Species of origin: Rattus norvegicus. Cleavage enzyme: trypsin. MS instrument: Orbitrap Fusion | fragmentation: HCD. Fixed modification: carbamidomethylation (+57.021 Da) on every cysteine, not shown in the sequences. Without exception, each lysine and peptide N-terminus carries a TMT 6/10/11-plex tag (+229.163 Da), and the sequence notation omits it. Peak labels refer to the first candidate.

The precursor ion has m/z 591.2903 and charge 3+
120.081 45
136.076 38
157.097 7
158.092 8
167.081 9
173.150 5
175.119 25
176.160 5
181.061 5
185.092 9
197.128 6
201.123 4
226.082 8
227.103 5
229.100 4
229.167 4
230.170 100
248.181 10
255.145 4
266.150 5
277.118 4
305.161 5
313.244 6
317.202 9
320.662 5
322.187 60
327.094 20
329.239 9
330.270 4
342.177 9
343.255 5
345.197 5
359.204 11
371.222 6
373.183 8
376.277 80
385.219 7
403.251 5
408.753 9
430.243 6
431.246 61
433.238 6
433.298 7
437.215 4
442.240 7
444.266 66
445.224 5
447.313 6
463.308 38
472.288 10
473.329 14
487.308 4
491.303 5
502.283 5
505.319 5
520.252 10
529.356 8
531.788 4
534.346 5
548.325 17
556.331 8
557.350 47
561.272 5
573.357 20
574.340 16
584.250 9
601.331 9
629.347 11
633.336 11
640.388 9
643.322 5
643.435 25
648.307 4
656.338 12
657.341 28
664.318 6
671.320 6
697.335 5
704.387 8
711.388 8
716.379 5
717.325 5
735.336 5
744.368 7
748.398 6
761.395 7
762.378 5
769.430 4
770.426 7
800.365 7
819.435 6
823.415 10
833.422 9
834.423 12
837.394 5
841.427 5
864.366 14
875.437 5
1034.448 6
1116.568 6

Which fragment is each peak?
120.081 = imm(F), 158.092 = y1-NH3, 175.119 = y1, 230.170 = tag ion, 305.161 = y2-NH3, 322.187 = y2, 329.239 = b1, 437.215 = y3, 444.266 = b2, 520.252 = y4-CH4SO, 529.356 = a3, 557.350 = b3, 584.250 = y4, 633.336 = y5-CH4SO, 640.388 = b4-CH4SO, 697.335 = y5, 704.387 = b4, 761.395 = y6-CH4SO, 769.430 = b5-CH4SO, 833.422 = b5, 875.437 = y7-CH4SO

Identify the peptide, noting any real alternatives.
VDIM[+15.9949]ENQIM[+15.9949]DFR (99%)

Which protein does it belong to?
Glutathione S-transferase Mu 5 (Gstm5, Q9Z1B2), residues 101 to 112.

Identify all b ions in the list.
b1, b2, b3, b4 and b5.